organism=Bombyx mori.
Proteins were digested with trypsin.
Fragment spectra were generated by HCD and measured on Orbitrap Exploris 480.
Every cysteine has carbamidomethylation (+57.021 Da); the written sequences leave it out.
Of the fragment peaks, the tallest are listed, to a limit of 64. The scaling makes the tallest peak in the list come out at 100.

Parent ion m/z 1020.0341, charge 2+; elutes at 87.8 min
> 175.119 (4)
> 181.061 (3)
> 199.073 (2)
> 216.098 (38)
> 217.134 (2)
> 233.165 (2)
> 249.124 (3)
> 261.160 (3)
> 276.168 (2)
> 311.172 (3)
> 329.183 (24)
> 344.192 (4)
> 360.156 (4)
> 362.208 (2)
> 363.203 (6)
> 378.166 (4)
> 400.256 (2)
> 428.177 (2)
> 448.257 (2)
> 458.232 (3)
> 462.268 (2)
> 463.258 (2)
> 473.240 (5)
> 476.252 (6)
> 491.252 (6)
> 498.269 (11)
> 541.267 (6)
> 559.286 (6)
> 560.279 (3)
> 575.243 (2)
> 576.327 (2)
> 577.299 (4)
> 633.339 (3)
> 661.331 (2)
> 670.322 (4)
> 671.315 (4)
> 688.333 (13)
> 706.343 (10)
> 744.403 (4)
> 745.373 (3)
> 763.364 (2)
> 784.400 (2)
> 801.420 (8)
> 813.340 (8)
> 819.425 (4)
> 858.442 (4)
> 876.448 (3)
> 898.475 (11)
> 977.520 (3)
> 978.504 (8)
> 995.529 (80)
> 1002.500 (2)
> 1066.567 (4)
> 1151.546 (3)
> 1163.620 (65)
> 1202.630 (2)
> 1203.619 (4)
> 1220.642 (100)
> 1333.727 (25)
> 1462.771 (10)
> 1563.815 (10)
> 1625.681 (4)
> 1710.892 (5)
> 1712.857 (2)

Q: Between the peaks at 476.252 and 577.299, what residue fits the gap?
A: Between the peaks lies a gap of 101.047, matching threonine (T), for which the residue mass is 101.048.

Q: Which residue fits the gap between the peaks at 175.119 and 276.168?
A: Subtraction gives 101.049, which matches the residue mass of threonine (T) (101.048).

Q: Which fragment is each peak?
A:
y1 +R 175.119
y2 +T 276.168
y3 +S 363.203
y4 +V 462.268
y7 +PAN 744.403
y8 +G 801.420
y9 +P 898.475
y10 +P 995.529
y10(2+) 498.269
y11 +A 1066.567
y12 +P 1163.620
y13 +G 1220.642
y14 +I 1333.727
y15 +E 1462.771
y16 +T 1563.815
y17 +F 1710.892
b2 +SQ 216.098
b3 +I 329.183
b4 +F 476.252
b5 +T 577.299
b6 +E 706.343
b7 +I 819.425
b8 +G 876.448
y8-17 784.400
y10-18 977.520
y10-17 978.504
y13-18 1202.630
y13-17 1203.619
b2-17 199.073
b3-18 311.172
b5-18 559.286
b5-17 560.279
b6-18 688.333
b8-18 858.442
a4 448.257
int IF-28 233.165
int FT 249.124
int IF 261.160
int FTE-18 360.156
int IFT 362.208
int FTE 378.166
int IFTE 491.252

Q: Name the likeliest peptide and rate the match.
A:
1) SQIFTEIGPAPPGPANVSTR (high, 99%)

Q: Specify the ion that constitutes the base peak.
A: The ion observed at m/z 1220.642 is y13. It represents the last 13 residues (GPAPPGPANVSTR), charge 1+.

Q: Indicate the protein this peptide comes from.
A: DUF4781 domain-containing protein (A0A8R2M218), residues 523 to 542; the same sequence is also encoded elsewhere (other genes: 1).